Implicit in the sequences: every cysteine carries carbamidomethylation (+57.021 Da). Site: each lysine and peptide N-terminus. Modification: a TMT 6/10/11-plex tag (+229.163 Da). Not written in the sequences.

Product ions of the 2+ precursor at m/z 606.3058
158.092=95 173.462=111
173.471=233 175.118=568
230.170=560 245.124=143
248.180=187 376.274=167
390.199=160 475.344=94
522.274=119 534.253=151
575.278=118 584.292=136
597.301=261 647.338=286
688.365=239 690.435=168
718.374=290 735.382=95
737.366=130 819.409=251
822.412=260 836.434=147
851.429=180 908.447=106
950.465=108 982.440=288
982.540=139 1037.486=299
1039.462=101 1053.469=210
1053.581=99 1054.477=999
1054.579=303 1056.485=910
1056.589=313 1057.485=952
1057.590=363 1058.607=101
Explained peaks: 175.118 [y1] | 735.382 [y7] | 822.412 [y8] | 390.199 [b1] | 534.253 [b3] | 647.338 [b4] | 718.374 [b5] | 950.465 [b7] | 1037.486 [b8] | 158.092 [y1-NH3] | 245.124 [y2-NH3] | 597.301 [prec-H2O++] | 230.170 [cleaved tag]
Interpretation: CSGIATMSR
Match probability: 0.99
Modifications: only the fixed ones
Calculated monoisotopic mass: 1210.6001 Da
Error: -2.5 ppm
Matched intensity: 31%
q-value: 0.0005
Protein match: Nicotinate-nucleotide pyrophosphorylase [carboxylating] (CTHT_0014810, G0S1U1)
Position in protein: 1006-1014
Measured neutral mass: 1210.597 Da

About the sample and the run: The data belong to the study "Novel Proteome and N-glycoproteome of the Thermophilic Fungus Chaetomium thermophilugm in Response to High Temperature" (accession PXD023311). Sample species: Thermochaetoides thermophila. Digestion of the proteins employed trypsin. Spectra from Q Exactive Plus, fragmentation method HCD.